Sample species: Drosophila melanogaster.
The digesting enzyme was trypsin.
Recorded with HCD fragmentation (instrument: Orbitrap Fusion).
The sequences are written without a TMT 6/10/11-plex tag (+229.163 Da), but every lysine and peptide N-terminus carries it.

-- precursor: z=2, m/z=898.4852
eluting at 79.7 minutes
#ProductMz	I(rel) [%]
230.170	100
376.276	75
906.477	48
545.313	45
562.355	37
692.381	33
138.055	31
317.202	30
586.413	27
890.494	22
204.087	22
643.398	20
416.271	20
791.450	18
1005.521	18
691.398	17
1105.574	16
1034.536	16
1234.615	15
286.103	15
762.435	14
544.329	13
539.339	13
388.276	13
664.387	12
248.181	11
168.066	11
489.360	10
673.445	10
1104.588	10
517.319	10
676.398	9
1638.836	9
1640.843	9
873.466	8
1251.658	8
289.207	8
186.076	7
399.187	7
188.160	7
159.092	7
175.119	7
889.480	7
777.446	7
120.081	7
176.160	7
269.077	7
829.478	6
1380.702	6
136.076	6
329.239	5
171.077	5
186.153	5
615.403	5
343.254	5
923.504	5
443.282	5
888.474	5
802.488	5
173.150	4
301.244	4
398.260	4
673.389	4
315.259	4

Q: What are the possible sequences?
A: SVEFVDQAEWK 0.99

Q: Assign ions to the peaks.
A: 120.081 -> F immonium; 159.092 -> W immonium; 230.170 -> intact tag; 289.207 -> a1; 317.202 -> b1; 376.276 -> y1; 388.276 -> a2; 398.260 -> b2-H2O; 416.271 -> b2; 517.319 -> a3; 545.313 -> b3; 562.355 -> y2; 664.387 -> a4; 673.389 -> y3-H2O; 691.398 -> y3; 692.381 -> b4; 762.435 -> y4; 791.450 -> b5; 873.466 -> y5-NH3; 888.474 -> b6-H2O; 889.480 -> precursor-H2O 2+; 890.494 -> y5; 906.477 -> b6; 1005.521 -> y6; 1034.536 -> b7; 1104.588 -> y7; 1105.574 -> b8; 1234.615 -> b9; 1251.658 -> y8; 1380.702 -> y9

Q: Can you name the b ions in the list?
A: b1, b2, b3, b4, b5, b6, b7, b8 and b9.

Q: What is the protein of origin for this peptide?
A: Stretchin-Mlck, isoform U (Strn-Mlck, A0A0B4KG35), residues 599 to 609.

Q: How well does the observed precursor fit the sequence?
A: A theoretical m/z of 898.4852 puts the error at 0.0 ppm.